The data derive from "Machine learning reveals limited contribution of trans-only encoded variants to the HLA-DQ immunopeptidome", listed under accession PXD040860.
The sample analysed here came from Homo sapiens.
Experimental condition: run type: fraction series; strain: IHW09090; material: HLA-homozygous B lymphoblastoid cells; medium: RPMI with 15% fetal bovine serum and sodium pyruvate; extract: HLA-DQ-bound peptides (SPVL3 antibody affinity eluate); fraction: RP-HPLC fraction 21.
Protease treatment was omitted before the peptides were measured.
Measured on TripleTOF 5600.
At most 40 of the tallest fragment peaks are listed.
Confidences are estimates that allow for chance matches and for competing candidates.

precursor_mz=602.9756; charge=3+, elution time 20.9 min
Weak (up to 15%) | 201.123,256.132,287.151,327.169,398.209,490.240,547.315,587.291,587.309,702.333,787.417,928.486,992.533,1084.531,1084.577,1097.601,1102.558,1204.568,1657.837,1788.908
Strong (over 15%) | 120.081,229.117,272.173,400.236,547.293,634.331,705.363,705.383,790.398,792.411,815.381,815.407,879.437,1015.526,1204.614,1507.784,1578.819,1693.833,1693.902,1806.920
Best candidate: IDAFRPDLSSASFQRP
Est. probability: 0.99
Other candidates: none close
Mass error: -0.6 ppm | Share of listed intensity explained: 77% | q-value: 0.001 | Protein: TNF receptor-associated factor 1 (TRAF1, Q13077) | Taxon: Homo sapiens | Order not fixed by the main ion series: F4-R5, P6-D7, R15-P16
Fragment assignments:
imm(F) 120.081
a2 201.123
b2 229.117
y2 272.173
y3 400.236
int(DAFR) 490.240
y4 547.293
b11++ 587.291
y5 634.331
y6 705.363
a7 787.417
y7 792.411
b7 815.407
y8 879.437
b8 928.486
y9 992.533
b9 1015.526
b10-H2O 1084.531
b10 1102.558
y11 1204.614
y13 1507.784
y14 1578.819
y15 1693.833
precursor 1806.920